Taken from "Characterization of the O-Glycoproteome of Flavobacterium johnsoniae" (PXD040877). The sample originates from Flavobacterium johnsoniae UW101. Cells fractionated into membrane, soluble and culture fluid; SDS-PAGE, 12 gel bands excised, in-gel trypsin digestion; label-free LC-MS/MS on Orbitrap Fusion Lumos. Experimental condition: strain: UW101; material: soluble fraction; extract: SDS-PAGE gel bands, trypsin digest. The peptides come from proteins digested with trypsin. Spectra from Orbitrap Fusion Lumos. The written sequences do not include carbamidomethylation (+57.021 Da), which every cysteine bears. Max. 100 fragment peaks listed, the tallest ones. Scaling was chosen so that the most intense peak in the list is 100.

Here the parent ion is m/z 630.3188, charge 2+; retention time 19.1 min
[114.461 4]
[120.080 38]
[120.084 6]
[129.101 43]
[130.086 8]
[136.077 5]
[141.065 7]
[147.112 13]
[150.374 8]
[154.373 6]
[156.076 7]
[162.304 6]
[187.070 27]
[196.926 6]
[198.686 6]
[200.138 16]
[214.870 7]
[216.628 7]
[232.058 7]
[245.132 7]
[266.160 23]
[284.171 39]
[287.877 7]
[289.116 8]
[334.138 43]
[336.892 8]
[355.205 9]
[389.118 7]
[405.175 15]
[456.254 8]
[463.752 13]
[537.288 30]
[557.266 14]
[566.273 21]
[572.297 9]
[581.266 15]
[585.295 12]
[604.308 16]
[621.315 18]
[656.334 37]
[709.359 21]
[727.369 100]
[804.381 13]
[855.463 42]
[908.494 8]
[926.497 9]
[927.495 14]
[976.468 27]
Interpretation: GEFAKAAETAHK
Assignment confidence: high, 99%
Lower-ranked matches: none
Modified residues: none
Molecular formula: C55H86N16O18
Monoisotopic mass: 1258.6306 Da
Mass error: -6.0 ppm
Explained intensity: 78%
Backbone bonds with an ion: 10 of 11
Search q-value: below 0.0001
From protein: GldM (gldM, A5FIT0)
Taxon: Flavobacterium johnsoniae
Observed mass: 1258.623 Da
Matched peaks: 147.112 = y1 +K, 284.171 = y2 +H, 355.205 = y3 +A, 456.254 = y4 +T, 585.295 = y5 +E, 656.334 = y6 +A, 727.369 = y7 +A, 855.463 = y8 +K, 926.497 = y9 +A, 463.752 = y9^2+, 537.288 = y10^2+ +F, 187.070 = b2 +GE, 334.138 = b3 +F, 405.175 = b4 +A, 604.308 = b6 +KA, 804.381 = b8 +AE, 976.468 = b10 +TA, 557.266 = b11^2+ +H, 129.101 = y1-H2O, 130.086 = y1-NH3, 266.160 = y2-H2O, 709.359 = y7-H2O, 908.494 = y9-H2O, 621.315 = precursor-H2O^2+, 200.138 = int. AK, 120.080 = imm(F)